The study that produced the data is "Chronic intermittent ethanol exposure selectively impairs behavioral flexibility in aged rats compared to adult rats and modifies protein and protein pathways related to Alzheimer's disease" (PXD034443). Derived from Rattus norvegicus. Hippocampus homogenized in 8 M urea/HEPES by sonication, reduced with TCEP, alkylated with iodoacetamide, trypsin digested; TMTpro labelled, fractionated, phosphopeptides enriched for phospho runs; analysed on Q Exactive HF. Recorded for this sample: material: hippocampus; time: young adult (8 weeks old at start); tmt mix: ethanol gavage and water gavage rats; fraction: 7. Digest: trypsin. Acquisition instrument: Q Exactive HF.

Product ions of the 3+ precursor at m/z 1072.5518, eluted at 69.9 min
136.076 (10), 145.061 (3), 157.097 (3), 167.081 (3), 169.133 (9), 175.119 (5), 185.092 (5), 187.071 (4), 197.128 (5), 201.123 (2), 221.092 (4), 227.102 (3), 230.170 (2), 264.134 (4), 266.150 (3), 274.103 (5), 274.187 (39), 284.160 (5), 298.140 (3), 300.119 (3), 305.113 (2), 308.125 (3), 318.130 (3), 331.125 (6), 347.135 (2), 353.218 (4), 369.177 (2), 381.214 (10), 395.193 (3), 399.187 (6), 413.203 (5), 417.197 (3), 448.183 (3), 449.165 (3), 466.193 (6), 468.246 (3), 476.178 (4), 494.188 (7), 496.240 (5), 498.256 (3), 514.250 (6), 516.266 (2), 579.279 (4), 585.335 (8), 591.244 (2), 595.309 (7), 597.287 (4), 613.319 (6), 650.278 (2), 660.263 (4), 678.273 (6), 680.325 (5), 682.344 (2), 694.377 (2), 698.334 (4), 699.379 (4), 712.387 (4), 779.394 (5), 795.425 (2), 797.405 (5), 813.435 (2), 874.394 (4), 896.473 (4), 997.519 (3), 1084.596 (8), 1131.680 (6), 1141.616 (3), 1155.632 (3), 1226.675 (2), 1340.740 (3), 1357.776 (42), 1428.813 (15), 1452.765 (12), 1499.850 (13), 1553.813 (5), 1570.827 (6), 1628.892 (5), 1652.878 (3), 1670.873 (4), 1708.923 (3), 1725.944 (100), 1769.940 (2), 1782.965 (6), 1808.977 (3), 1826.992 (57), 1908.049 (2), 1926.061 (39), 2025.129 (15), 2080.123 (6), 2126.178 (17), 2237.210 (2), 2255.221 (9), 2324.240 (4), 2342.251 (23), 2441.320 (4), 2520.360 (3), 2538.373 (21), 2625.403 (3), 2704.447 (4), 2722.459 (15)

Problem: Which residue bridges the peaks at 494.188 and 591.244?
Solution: The peaks are 97.056 apart, matching proline (P) with residue mass 97.053.

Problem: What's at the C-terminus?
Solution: Arginine, symbol R.

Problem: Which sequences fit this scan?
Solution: YGSGEPSPVSETVVTPEAAPEK(+304.21)NPVDVR
How sure: near certain

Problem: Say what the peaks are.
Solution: imm(Y) at 136.076, internal GS at 145.061, internal PS-CO at 157.097, internal PS-H2O at 167.081, internal PV-CO at 169.133, y(1) at 175.119, internal PS at 185.092, internal GE at 187.071, internal PV at 197.128, internal TV at 201.123, b(2) at 221.092, internal EP at 227.102, internal SPV-H2O at 266.150, internal SGE at 274.103, y(2) at 274.187, internal SPV at 284.160, internal PEA at 298.140, internal SET-H2O at 300.119, b(3) at 308.125, internal SET at 318.130, internal GSGE at 331.125, b(4)-H2O at 347.135, internal PEAA at 369.177, internal PSPV at 381.214, internal TPEA at 399.187, internal PVSE at 413.203, internal VSET at 417.197, a(5) at 466.193, internal PSPVS at 468.246, b(5)-H2O at 476.178, b(5) at 494.188, internal PVSET at 514.250, y(5) at 585.335, b(6) at 591.244, internal PSPVSE at 597.287, internal PVSETV at 613.319, a(7) at 650.278, b(7)-H2O at 660.263, b(7) at 678.273, y(6) at 699.379, b(9) at 874.394, y(7) at 1131.680, y(9)-NH3 at 1340.740, y(9) at 1357.776, y(10) at 1428.813, y(11) at 1499.850, y(12) at 1628.892, y(13)-NH3 at 1708.923, y(13) at 1725.944, y(14)-H2O at 1808.977, y(14) at 1826.992, y(15)-H2O at 1908.049, y(15) at 1926.061, y(16) at 2025.129, y(17) at 2126.178, y(18)-H2O at 2237.210, y(18) at 2255.221, y(19)-H2O at 2324.240, y(19) at 2342.251, y(20) at 2441.320, y(21)-H2O at 2520.360, y(21) at 2538.373, y(22) at 2625.403, y(23)-H2O at 2704.447, y(23) at 2722.459

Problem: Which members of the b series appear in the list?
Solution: b2, b3, b5, b6, b7 and b9.